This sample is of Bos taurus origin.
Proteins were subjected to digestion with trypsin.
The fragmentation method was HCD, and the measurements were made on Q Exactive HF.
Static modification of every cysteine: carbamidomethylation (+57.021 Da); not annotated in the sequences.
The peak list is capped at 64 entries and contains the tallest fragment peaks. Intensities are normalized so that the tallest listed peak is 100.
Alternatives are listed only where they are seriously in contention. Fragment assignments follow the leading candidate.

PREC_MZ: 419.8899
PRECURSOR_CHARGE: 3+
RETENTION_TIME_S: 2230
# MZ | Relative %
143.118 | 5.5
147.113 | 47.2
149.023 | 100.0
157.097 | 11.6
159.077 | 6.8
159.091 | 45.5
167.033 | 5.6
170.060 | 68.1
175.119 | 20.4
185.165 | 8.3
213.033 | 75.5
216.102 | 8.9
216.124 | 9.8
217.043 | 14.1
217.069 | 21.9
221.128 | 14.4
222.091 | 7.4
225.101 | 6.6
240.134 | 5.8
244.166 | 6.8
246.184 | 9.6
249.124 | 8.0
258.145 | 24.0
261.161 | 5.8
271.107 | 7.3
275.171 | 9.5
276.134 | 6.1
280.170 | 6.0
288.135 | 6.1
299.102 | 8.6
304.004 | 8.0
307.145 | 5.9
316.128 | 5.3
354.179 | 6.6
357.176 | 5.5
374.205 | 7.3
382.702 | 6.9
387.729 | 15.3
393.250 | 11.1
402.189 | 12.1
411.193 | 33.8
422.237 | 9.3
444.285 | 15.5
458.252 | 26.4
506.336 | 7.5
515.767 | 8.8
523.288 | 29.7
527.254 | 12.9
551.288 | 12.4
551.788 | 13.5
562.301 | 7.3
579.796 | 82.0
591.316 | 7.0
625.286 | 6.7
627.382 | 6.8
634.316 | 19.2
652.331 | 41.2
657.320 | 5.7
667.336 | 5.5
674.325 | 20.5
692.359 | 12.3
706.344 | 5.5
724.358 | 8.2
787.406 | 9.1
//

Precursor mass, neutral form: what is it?
By the relation M = (m/z − 1.00728) × 3, M is 1256.648 Da.

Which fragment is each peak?
y1: 175.12
y4++: 280.17
y7++: 458.25
y8++: 515.77
y9++: 551.29
y10++: 579.80
b2: 157.10
y9++ isotope: 551.79

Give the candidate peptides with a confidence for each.
VGADLQDDIRR, probability 99%

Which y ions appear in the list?
y1, y4, y7, y8, y9 and y10.

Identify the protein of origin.
Mitochondrial enolase superfamily member 1 (ENOSF1, Q2KIA9), residues 223 to 233.

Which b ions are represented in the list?
b2.

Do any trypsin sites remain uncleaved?
1 skipped, after R10.